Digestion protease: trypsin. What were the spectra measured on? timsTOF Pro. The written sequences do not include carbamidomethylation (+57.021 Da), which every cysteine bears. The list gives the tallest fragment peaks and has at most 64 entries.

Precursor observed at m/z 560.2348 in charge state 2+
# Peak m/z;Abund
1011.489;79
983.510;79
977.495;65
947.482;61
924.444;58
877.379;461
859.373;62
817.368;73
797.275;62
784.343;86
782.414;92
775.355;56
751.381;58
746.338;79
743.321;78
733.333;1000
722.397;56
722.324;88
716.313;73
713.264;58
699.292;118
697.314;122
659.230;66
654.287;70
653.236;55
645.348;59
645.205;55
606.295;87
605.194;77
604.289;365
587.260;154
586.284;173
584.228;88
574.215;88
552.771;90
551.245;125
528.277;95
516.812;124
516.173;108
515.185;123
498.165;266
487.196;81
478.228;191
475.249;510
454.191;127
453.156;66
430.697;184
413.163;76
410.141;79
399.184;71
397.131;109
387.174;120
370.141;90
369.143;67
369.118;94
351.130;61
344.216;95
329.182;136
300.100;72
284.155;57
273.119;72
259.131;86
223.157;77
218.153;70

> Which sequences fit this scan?
(-17.03)-QMGSEEQEAK (confidence 99%)

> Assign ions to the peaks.
  300.10 b3
  329.18 y3-H2O
  369.12 b4-H2O
  475.25 y4
  498.17 b5-H2O
  516.17 b5
  586.28 y5-H2O
  587.26 y5-NH3
  604.29 y5
  733.33 y6
  859.37 y8-H2O
  877.38 y8